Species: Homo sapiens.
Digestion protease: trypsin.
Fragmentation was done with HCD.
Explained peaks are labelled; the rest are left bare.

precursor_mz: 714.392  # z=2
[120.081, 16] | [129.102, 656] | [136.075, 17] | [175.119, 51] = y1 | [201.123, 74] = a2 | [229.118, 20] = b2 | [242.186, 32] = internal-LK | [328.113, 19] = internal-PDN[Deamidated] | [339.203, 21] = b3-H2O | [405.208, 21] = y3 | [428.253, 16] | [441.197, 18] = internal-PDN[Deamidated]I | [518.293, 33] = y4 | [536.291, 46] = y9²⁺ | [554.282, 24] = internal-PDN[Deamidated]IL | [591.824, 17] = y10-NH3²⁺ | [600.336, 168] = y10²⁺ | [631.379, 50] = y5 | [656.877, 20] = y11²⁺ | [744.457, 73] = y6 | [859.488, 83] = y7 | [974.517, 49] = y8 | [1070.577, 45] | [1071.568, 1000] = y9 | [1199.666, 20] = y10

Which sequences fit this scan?
1. DLKPDN[Deamidated]ILITER [high]

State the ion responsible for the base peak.
Ion: y9. m/z: 1071.568. Corresponds to the last 9 residues (PDNILITER), charge 1+.

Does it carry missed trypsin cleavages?
None were missed.

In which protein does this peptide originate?
Serine/threonine-protein kinase 35 (STK35, Q8TDR2), residues 360 to 371.